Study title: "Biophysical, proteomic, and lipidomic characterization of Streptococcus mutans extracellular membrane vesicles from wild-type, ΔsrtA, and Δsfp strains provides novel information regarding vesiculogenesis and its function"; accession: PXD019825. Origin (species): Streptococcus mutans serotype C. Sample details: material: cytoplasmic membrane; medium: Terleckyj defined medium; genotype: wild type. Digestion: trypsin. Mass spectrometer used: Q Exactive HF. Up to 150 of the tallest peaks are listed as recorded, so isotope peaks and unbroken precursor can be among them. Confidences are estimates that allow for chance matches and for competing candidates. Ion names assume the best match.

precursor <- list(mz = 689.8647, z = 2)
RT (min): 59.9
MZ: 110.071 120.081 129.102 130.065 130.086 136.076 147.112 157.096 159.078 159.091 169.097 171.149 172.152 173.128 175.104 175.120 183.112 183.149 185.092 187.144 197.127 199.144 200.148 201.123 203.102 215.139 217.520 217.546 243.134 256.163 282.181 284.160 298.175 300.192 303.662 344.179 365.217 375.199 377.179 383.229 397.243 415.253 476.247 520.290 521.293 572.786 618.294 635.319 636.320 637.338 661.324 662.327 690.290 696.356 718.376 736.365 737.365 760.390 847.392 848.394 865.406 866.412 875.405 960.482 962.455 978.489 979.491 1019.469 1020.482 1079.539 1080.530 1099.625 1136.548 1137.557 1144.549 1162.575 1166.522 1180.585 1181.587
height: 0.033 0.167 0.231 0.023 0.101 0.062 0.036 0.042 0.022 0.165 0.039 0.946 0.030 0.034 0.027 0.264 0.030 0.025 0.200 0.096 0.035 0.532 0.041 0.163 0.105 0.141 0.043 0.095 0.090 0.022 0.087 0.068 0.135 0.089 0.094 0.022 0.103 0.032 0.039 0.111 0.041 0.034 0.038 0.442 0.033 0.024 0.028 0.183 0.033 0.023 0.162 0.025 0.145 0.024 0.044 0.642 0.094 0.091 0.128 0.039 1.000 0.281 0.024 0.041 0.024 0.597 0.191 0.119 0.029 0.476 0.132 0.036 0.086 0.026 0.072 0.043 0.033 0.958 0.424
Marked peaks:
175.120	y1 +R
520.290	y4 +TML
635.319	y5 +D
736.365	y6 +T
865.406	y7 +E
978.489	y8 +L
1079.539	y9 +T
1180.585	y10 +T
199.144	b2 +VV
300.192	b3 +T
960.482	b9
618.294	y5-NH3
847.392	y7-H2O
1162.575	y10-H2O
282.181	b3-H2O
383.229	b4-H2O
171.149	a2
173.128	internal VT-CO
183.112	internal VT-H2O
185.092	internal TT-H2O
187.144	internal TL-CO
197.127	internal TL-H2O
201.123	internal VT
203.102	internal TT
215.139	internal TL
243.134	internal LE
344.179	internal TLE
415.253	internal VTTL
172.152	a2 M+1
200.148	b2 M+1
521.293	y4 M+1
636.320	y5 M+1
737.365	y6 M+1
848.394	y7-H2O M+1
866.412	y7 M+1
979.491	y8 M+1
1181.587	y10 M+1
Proposed sequence: VVTTLETDTMLR
Chance of being right: 0.99
Modified residues: none | Mass error: -1.8 ppm | Explained intensity: 76% | Bond coverage: 9 of 11 | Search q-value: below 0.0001 | Source protein: 4-hydroxy-tetrahydrodipicolinate synthase (dapA, Q8DUE5) | Location: 146-157 | Organism: Streptococcus mutans | Order taken from the database: M10-L11